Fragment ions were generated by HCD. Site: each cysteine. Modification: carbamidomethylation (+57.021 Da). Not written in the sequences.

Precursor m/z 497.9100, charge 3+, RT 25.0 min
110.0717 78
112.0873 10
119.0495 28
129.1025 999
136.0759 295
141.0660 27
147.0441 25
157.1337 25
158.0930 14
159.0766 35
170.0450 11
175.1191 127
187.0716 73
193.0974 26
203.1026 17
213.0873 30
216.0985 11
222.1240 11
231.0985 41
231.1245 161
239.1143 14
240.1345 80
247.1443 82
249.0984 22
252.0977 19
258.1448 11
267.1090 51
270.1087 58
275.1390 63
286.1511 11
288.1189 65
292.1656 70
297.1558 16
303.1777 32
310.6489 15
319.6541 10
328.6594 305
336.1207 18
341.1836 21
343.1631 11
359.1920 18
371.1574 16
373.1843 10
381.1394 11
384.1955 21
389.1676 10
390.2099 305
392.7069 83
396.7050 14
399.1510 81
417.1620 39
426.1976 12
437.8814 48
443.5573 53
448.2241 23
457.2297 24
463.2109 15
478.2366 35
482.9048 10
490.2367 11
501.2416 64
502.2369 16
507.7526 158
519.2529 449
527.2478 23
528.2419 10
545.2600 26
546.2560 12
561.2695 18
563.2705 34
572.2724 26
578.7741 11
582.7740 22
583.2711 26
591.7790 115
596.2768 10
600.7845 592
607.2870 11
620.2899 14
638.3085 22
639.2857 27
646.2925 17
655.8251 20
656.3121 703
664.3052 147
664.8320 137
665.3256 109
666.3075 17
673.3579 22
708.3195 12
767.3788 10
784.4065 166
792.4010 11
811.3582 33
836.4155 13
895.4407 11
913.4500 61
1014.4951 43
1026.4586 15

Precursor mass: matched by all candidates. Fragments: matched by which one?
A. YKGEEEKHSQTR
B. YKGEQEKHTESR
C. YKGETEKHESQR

C, that is, YKGETEKHESQR. Ion matches (b and y): 9 for A, 8 for B and 18 for C.

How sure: near certain, 99%
Fragment annotation: 175.1191 y1, 303.1777 y2, 390.2099 y3, 519.2529 y4, 656.3121 y5, 328.6594 y5++, 784.4065 y6, 392.7069 y6++, 913.4500 y7, 457.2297 y7++, 1014.4951 y8, 507.7526 y8++, 572.2724 y9++, 600.7845 y10++, 664.8320 y11++, 443.5573 y11+++, 292.1656 b2, 708.3195 b6, 836.4155 b7, 158.0930 y1-NH3, 286.1511 y2-NH3, 373.1843 y3-NH3, 501.2416 y4-H2O, 639.2857 y5-NH3, 319.6541 y5-H2O++, 767.3788 y6-NH3, 384.1955 y6-NH3++, 895.4407 y7-H2O, 448.2241 y7-H2O++, 563.2705 y9-H2O++, 591.7790 y10-H2O++, 655.8251 y11-H2O++, 275.1390 b2-NH3, 561.2695 b5-H2O, 159.0766 internal GE-CO, 187.0716 internal GE, 203.1026 internal ET-CO, 213.0873 internal ET-H2O, 216.0985 internal SQ, 231.0985 internal ET, 239.1143 internal HE-CO, 240.1345 internal EK-H2O, 249.0984 internal HE-H2O, 258.1448 internal EK, 267.1090 internal HE, 270.1087 internal GET-H2O, 288.1189 internal GET, 341.1836 internal TEK-H2O, 359.1920 internal TEK, 417.1620 internal GETE, 110.0717 imm H, 112.0873 imm R-NH3, 136.0759 imm Y